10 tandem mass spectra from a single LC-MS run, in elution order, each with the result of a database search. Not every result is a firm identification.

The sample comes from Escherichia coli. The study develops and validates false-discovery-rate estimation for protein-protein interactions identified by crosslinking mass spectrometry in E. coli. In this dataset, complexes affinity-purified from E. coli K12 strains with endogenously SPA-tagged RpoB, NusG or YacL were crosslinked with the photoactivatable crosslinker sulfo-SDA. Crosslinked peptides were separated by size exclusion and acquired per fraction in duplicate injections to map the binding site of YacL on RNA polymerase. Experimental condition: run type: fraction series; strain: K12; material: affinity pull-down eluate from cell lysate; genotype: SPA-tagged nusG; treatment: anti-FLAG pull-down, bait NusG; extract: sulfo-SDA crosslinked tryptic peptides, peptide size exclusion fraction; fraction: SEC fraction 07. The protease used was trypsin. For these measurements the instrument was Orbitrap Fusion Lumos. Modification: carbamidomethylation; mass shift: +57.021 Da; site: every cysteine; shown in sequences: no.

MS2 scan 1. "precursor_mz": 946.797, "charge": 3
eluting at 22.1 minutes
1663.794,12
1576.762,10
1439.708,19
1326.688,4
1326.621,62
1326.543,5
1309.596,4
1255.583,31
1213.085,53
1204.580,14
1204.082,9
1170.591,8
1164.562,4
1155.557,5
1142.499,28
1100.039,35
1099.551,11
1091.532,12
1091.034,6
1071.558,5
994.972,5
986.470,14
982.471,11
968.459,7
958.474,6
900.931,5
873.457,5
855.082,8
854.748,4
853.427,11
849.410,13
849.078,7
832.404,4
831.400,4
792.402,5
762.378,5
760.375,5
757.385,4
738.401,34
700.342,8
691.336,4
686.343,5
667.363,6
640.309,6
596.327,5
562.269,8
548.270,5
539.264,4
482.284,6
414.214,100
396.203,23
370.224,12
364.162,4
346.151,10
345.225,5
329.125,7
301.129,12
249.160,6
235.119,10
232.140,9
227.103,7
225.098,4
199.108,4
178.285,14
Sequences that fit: {"IYHPEPLTSHSHIALCEDAANHIGR": "99%"}
Marked peaks:
1663.794,12 <y15>
1576.762,10 <y14>
1439.708,19 <y13>
1326.688,4 <?>
1326.621,62 <y12>
1326.543,5 <?>
1309.596,4 <y12-NH3>
1255.583,31 <y11>
1213.085,53 <y22++>
1204.580,14 <y22-NH3++>
1204.082,9 <y22-H2O++>
1170.591,8 <?>
1164.562,4 <y21++>
1155.557,5 <y21-H2O++>
1142.499,28 <y10>
1100.039,35 <y20++>
1099.551,11 <?>
1091.532,12 <y20-NH3++>
1091.034,6 <y20-H2O++>
1071.558,5 <?>
994.972,5 <y18++>
986.470,14 <?>
982.471,11 <y9>
968.459,7 <?>
958.474,6 <?>
900.931,5 <y16++>
873.457,5 <?>
855.082,8 <y23+++ isotope>
854.748,4 <y23+++>
853.427,11 <y8>
849.410,13 <?>
849.078,7 <?>
832.404,4 <y15++>
831.400,4 <?>
792.402,5 <b14++>
762.378,5 <?>
760.375,5 <?>
757.385,4 <?>
738.401,34 <y7>
700.342,8 <b12++>
691.336,4 <b12-H2O++>
686.343,5 <?>
667.363,6 <y6>
640.309,6 <b5>
596.327,5 <y5>
562.269,8 <?>
548.270,5 <?>
539.264,4 <?>
482.284,6 <y4>
414.214,100 <b3>
396.203,23 <b3-H2O>
370.224,12 <?>
364.162,4 <internal-HPE>
346.151,10 <internal-HPE-H2O>
345.225,5 <y3>
329.125,7 <?>
301.129,12 <internal-YH>
249.160,6 <a2>
235.119,10 <internal-HP>
232.140,9 <y2>
227.103,7 <internal-PE>
225.098,4 <internal-SH>
199.108,4 <internal-PE-CO>
178.285,14 <?>

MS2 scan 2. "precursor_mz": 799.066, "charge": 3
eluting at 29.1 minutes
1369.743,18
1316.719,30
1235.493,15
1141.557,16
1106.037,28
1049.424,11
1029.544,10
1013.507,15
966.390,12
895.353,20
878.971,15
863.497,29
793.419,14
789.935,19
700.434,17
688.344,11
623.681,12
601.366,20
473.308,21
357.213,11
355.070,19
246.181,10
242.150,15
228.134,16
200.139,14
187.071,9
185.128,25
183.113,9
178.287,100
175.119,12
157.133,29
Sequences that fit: {"LAGEGEAGEHGAPAGDLYVQVQVK": "90%"}
Marked peaks:
1369.743,18 <y13-H2O>
1316.719,30 <y12>
1235.493,15 <?>
1141.557,16 <y23++>
1106.037,28 <y22++>
1049.424,11 <?>
1029.544,10 <?>
1013.507,15 <?>
966.390,12 <?>
895.353,20 <?>
878.971,15 <?>
863.497,29 <y7>
793.419,14 <?>
789.935,19 <?>
700.434,17 <y6>
688.344,11 <?>
623.681,12 <?>
601.366,20 <y5>
473.308,21 <y4>
357.213,11 <y3-NH3>
355.070,19 <?>
246.181,10 <y2>
242.150,15 <b3>
228.134,16 <internal-VQ>
200.139,14 <internal-VQ-CO>
187.071,9 <internal-GE>
185.128,25 <b2>
183.113,9 <?>
178.287,100 <?>
175.119,12 <?>
157.133,29 <a2>

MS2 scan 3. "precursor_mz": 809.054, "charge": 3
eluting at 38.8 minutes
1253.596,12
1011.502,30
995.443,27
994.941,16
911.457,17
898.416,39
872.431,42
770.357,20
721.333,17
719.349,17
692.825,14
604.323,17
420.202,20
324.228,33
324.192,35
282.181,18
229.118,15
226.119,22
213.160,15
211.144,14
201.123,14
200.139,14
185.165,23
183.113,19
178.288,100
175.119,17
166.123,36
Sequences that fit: {"[Gln->pyro-Glu]-QIVLDTETTGMNQIGAHYEGHK": "90%"}
Marked peaks:
1253.596,12 <y11>
1011.502,30 <y9>
995.443,27 <y18++ isotope>
994.941,16 <y18++>
911.457,17 <?>
898.416,39 <y8>
872.431,42 <?>
770.357,20 <y6>
721.333,17 <y13++>
719.349,17 <?>
692.825,14 <y12++>
604.323,17 <?>
420.202,20 <?>
324.228,33 <?>
324.192,35 <b3>
282.181,18 <?>
229.118,15 <?>
226.119,22 <?>
213.160,15 <?>
211.144,14 <?>
201.123,14 <?>
200.139,14 <?>
185.165,23 <?>
183.113,19 <?>
178.288,100 <?>
175.119,17 <?>
166.123,36 <?>

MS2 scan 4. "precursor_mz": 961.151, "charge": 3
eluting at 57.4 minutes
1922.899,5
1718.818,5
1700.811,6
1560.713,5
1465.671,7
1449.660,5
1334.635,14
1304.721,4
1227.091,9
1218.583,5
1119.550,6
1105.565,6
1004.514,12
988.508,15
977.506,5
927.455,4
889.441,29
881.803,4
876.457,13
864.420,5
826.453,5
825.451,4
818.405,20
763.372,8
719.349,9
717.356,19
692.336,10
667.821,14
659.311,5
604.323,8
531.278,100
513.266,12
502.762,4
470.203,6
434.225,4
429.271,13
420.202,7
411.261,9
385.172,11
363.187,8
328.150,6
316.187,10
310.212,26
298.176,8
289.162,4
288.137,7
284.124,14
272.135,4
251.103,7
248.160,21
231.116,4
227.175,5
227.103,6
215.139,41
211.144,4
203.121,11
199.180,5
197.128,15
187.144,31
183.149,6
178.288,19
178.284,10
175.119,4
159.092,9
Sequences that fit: {"LTITPETINHALQSQDMVATWPADTK": "99%"}
Marked peaks:
1922.899,5 <?>
1718.818,5 <?>
1700.811,6 <?>
1560.713,5 <y14-NH3>
1465.671,7 <?>
1449.660,5 <y13>
1334.635,14 <?>
1304.721,4 <b12>
1227.091,9 <y22++>
1218.583,5 <y22-NH3++>
1119.550,6 <y10>
1105.565,6 <?>
1004.514,12 <?>
988.508,15 <y9>
977.506,5 <?>
927.455,4 <?>
889.441,29 <y8>
881.803,4 <?>
876.457,13 <?>
864.420,5 <?>
826.453,5 <?>
825.451,4 <?>
818.405,20 <y7>
763.372,8 <?>
719.349,9 <?>
717.356,19 <y6>
692.336,10 <internal-PETINH>
667.821,14 <?>
659.311,5 <?>
604.323,8 <?>
531.278,100 <y5>
513.266,12 <y5-H2O>
502.762,4 <?>
470.203,6 <internal-WPAD>
434.225,4 <y4>
429.271,13 <b4>
420.202,7 <?>
411.261,9 <b4-H2O>
385.172,11 <internal-PADT>
363.187,8 <y3>
328.150,6 <internal-TPE>
316.187,10 <internal-TIT>
310.212,26 <b3-H2O>
298.176,8 <internal-TIT-H2O>
289.162,4 <?>
288.137,7 <?>
284.124,14 <internal-PAD>
272.135,4 <?>
251.103,7 <?>
248.160,21 <y2>
231.116,4 <internal-MV>
227.175,5 <?>
227.103,6 <internal-PE>
215.139,41 <b2>
211.144,4 <?>
203.121,11 <internal-MV-CO>
199.180,5 <?>
197.128,15 <b2-H2O>
187.144,31 <a2>
183.149,6 <?>
178.288,19 <?>
178.284,10 <?>
175.119,4 <?>
159.092,9 <imm. W>

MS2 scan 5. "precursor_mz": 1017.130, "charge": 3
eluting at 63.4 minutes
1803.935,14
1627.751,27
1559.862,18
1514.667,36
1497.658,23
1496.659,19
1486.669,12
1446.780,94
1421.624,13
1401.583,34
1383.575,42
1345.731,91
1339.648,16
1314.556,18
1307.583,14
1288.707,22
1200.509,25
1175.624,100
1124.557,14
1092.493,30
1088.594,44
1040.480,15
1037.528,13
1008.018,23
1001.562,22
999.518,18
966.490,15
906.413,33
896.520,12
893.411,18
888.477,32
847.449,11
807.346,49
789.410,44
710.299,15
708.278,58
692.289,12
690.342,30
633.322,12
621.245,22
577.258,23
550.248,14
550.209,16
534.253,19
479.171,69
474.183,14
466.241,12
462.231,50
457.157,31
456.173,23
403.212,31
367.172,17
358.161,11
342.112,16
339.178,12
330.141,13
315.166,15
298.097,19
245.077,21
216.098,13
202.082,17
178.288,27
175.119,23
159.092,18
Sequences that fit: {"M[Oxidation]M[Oxidation]LTDSVSSVQIEDAASQSAAYVVMPMR": "90%"}
Marked peaks:
1803.935,14 <?>
1627.751,27 <?>
1559.862,18 <?>
1514.667,36 <?>
1497.658,23 <?>
1496.659,19 <?>
1486.669,12 <?>
1446.780,94 <?>
1421.624,13 <?>
1401.583,34 <?>
1383.575,42 <?>
1345.731,91 <?>
1339.648,16 <y12>
1314.556,18 <?>
1307.583,14 <b12-NH3>
1288.707,22 <?>
1200.509,25 <?>
1175.624,100 <?>
1124.557,14 <y10>
1092.493,30 <?>
1088.594,44 <?>
1040.480,15 <?>
1037.528,13 <y9>
1008.018,23 <?>
1001.562,22 <?>
999.518,18 <?>
966.490,15 <y8>
906.413,33 <?>
896.520,12 <?>
893.411,18 <?>
888.477,32 <?>
847.449,11 <?>
807.346,49 <?>
789.410,44 <?>
710.299,15 <?>
708.278,58 <?>
692.289,12 <?>
690.342,30 <?>
633.322,12 <y5>
621.245,22 <?>
577.258,23 <?>
550.248,14 <?>
550.209,16 <?>
534.253,19 <y4>
479.171,69 <?>
474.183,14 <?>
466.241,12 <?>
462.231,50 <?>
457.157,31 <?>
456.173,23 <?>
403.212,31 <y3>
367.172,17 <?>
358.161,11 <?>
342.112,16 <?>
339.178,12 <?>
330.141,13 <?>
315.166,15 <?>
298.097,19 <?>
245.077,21 <?>
216.098,13 <?>
202.082,17 <?>
178.288,27 <?>
175.119,23 <y1>
159.092,18 <?>

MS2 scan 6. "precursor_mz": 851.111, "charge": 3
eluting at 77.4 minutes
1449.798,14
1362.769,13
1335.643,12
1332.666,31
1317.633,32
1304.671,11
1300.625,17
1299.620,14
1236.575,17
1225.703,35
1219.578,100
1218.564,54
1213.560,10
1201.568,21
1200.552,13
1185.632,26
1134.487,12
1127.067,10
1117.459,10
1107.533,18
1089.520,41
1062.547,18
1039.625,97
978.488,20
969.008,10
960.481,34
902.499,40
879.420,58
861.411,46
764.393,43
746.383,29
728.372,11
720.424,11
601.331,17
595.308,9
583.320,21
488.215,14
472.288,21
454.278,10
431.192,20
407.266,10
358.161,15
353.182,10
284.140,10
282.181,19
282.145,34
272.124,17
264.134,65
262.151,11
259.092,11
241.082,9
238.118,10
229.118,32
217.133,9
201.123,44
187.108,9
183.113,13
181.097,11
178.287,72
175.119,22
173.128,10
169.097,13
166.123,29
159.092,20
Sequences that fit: {"LSVEWMNELSHWPNLNVLLTR": "90%"}
Marked peaks:
1449.798,14 <y12>
1362.769,13 <y11>
1335.643,12 <?>
1332.666,31 <?>
1317.633,32 <?>
1304.671,11 <?>
1300.625,17 <?>
1299.620,14 <?>
1236.575,17 <?>
1225.703,35 <y10>
1219.578,100 <?>
1218.564,54 <?>
1213.560,10 <?>
1201.568,21 <?>
1200.552,13 <?>
1185.632,26 <?>
1134.487,12 <?>
1127.067,10 <?>
1117.459,10 <?>
1107.533,18 <?>
1089.520,41 <?>
1062.547,18 <?>
1039.625,97 <y9>
978.488,20 <?>
969.008,10 <y16++>
960.481,34 <?>
902.499,40 <?>
879.420,58 <?>
861.411,46 <?>
764.393,43 <?>
746.383,29 <?>
728.372,11 <?>
720.424,11 <?>
601.331,17 <?>
595.308,9 <?>
583.320,21 <?>
488.215,14 <internal-MNEL>
472.288,21 <?>
454.278,10 <?>
431.192,20 <?>
407.266,10 <?>
358.161,15 <?>
353.182,10 <?>
284.140,10 <?>
282.181,19 <b3-H2O>
282.145,34 <?>
272.124,17 <?>
264.134,65 <?>
262.151,11 <?>
259.092,11 <?>
241.082,9 <?>
238.118,10 <?>
229.118,32 <?>
217.133,9 <?>
201.123,44 <b2>
187.108,9 <?>
183.113,13 <b2-H2O>
181.097,11 <?>
178.287,72 <?>
175.119,22 <y1>
173.128,10 <a2>
169.097,13 <?>
166.123,29 <?>
159.092,20 <imm. W>

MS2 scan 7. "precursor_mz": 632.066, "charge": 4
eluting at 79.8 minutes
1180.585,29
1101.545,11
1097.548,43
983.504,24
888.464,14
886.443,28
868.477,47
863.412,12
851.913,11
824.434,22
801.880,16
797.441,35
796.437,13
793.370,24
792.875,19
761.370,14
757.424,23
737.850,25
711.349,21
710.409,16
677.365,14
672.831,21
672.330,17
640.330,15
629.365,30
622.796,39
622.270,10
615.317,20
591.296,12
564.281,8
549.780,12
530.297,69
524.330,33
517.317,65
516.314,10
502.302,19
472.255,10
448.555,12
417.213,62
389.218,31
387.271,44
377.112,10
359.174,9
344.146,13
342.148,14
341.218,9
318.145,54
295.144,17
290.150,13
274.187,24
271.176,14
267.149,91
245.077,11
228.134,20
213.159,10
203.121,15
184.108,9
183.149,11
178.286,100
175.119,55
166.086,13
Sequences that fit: {"FFPGYVLVQMVM[Oxidation]NDASWHLVR": "99%"}
Marked peaks:
1180.585,29 <y20-H2O++>
1101.545,11 <?>
1097.548,43 <y9>
983.504,24 <y8>
888.464,14 <?>
886.443,28 <?>
868.477,47 <y7>
863.412,12 <?>
851.913,11 <?>
824.434,22 <b7>
801.880,16 <y13++>
797.441,35 <y6>
796.437,13 <a7>
793.370,24 <y13-NH3++>
792.875,19 <y13-H2O++>
761.370,14 <?>
757.424,23 <?>
737.850,25 <y12++>
711.349,21 <b6>
710.409,16 <y5>
677.365,14 <?>
672.831,21 <y11++ isotope>
672.330,17 <y11++>
640.330,15 <y11-CH4SO++>
629.365,30 <internal-PGYVLV>
622.796,39 <y10++>
622.270,10 <?>
615.317,20 <?>
591.296,12 <?>
564.281,8 <?>
549.780,12 <?>
530.297,69 <internal-PGYVL>
524.330,33 <y4>
517.317,65 <?>
516.314,10 <?>
502.302,19 <?>
472.255,10 <internal-LVQM>
448.555,12 <y11+++>
417.213,62 <internal-PGYV>
389.218,31 <?>
387.271,44 <y3>
377.112,10 <internal-M[Oxidation]ND>
359.174,9 <internal-VQM>
344.146,13 <?>
342.148,14 <?>
341.218,9 <internal-LVQ>
318.145,54 <internal-PGY>
295.144,17 <b2>
290.150,13 <?>
274.187,24 <y2>
271.176,14 <?>
267.149,91 <a2>
245.077,11 <?>
228.134,20 <internal-VQ>
213.159,10 <internal-VL>
203.121,15 <?>
184.108,9 <?>
183.149,11 <?>
178.286,100 <?>
175.119,55 <y1>
166.086,13 <?>

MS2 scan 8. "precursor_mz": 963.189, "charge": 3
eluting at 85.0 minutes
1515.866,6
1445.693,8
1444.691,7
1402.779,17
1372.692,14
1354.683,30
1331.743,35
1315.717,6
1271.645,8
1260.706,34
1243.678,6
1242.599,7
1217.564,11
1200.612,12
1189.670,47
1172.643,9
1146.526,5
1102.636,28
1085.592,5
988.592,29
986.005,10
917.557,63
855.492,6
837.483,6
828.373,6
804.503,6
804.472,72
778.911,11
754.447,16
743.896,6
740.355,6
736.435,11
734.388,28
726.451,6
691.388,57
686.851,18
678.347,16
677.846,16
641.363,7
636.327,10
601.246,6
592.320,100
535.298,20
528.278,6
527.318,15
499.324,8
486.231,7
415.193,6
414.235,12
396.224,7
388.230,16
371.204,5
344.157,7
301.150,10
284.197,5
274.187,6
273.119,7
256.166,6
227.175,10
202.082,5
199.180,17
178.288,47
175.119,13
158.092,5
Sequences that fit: {"IIGSGVGGITETDATLAAASNAILVGFNVR": "99%"}
Marked peaks:
1515.866,6 <y15>
1445.693,8 <?>
1444.691,7 <?>
1402.779,17 <y14>
1372.692,14 <b15>
1354.683,30 <b15-H2O>
1331.743,35 <y13>
1315.717,6 <?>
1271.645,8 <b14>
1260.706,34 <y12>
1243.678,6 <y12-NH3>
1242.599,7 <?>
1217.564,11 <?>
1200.612,12 <b13>
1189.670,47 <y11>
1172.643,9 <y11-NH3>
1146.526,5 <?>
1102.636,28 <y10>
1085.592,5 <b12>
988.592,29 <y9>
986.005,10 <?>
917.557,63 <y8>
855.492,6 <b10>
837.483,6 <b10-H2O>
828.373,6 <?>
804.503,6 <?>
804.472,72 <y7>
778.911,11 <?>
754.447,16 <b9>
743.896,6 <?>
740.355,6 <?>
736.435,11 <b9-H2O>
734.388,28 <?>
726.451,6 <a9>
691.388,57 <y6>
686.851,18 <?>
678.347,16 <?>
677.846,16 <?>
641.363,7 <b8>
636.327,10 <?>
601.246,6 <?>
592.320,100 <y5>
535.298,20 <y4>
528.278,6 <?>
527.318,15 <b6>
499.324,8 <a6>
486.231,7 <?>
415.193,6 <?>
414.235,12 <?>
396.224,7 <?>
388.230,16 <y3>
371.204,5 <y3-NH3>
344.157,7 <internal-AASN>
301.150,10 <internal-GSGV>
284.197,5 <b3>
274.187,6 <y2>
273.119,7 <internal-ASN>
256.166,6 <internal-LAA>
227.175,10 <b2>
202.082,5 <internal-SN>
199.180,17 <a2>
178.288,47 <?>
175.119,13 <y1>
158.092,5 <y1-NH3>

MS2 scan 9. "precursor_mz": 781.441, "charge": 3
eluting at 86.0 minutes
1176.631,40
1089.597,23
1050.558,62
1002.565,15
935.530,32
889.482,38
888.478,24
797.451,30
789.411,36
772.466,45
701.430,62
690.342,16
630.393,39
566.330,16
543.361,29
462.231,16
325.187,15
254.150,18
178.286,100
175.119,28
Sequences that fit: {"AGVGISVVNPLTALDYAASGLVVR": "90%"}
Marked peaks:
1176.631,40 <?>
1089.597,23 <?>
1050.558,62 <y10>
1002.565,15 <?>
935.530,32 <y9>
889.482,38 <?>
888.478,24 <?>
797.451,30 <b9>
789.411,36 <?>
772.466,45 <y8>
701.430,62 <y7>
690.342,16 <?>
630.393,39 <y6>
566.330,16 <b7-H2O>
543.361,29 <y5>
462.231,16 <?>
325.187,15 <internal-NPL>
254.150,18 <?>
178.286,100 <?>
175.119,28 <y1>

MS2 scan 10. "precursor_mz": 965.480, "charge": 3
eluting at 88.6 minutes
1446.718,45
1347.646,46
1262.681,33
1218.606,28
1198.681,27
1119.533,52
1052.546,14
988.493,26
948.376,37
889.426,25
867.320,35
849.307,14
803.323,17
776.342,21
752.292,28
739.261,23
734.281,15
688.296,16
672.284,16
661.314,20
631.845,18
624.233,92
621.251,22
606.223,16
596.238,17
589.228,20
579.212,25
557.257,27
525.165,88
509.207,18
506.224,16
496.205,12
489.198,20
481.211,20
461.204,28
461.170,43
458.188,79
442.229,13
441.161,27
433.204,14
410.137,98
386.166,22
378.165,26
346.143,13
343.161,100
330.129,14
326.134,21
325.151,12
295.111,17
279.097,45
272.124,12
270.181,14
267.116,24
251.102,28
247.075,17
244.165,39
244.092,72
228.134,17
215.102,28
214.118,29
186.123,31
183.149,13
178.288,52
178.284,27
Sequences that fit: {"NSVETMMVNLEGVDIPLGM[Oxidation]ISQYLPK": "60%"}
Marked peaks:
1446.718,45 <?>
1347.646,46 <?>
1262.681,33 <y11>
1218.606,28 <?>
1198.681,27 <y11-CH4SO>
1119.533,52 <?>
1052.546,14 <y9>
988.493,26 <?>
948.376,37 <?>
889.426,25 <?>
867.320,35 <?>
849.307,14 <?>
803.323,17 <?>
776.342,21 <?>
752.292,28 <?>
739.261,23 <?>
734.281,15 <?>
688.296,16 <?>
672.284,16 <?>
661.314,20 <?>
631.845,18 <y11++>
624.233,92 <?>
621.251,22 <?>
606.223,16 <?>
596.238,17 <?>
589.228,20 <?>
579.212,25 <?>
557.257,27 <?>
525.165,88 <?>
509.207,18 <?>
506.224,16 <?>
496.205,12 <?>
489.198,20 <?>
481.211,20 <?>
461.204,28 <?>
461.170,43 <?>
458.188,79 <?>
442.229,13 <?>
441.161,27 <?>
433.204,14 <?>
410.137,98 <?>
386.166,22 <?>
378.165,26 <?>
346.143,13 <?>
343.161,100 <?>
330.129,14 <?>
326.134,21 <?>
325.151,12 <?>
295.111,17 <?>
279.097,45 <?>
272.124,12 <?>
270.181,14 <?>
267.116,24 <?>
251.102,28 <?>
247.075,17 <?>
244.165,39 <y2>
244.092,72 <?>
228.134,17 <?>
215.102,28 <?>
214.118,29 <?>
186.123,31 <?>
183.149,13 <?>
178.288,52 <?>
178.284,27 <?>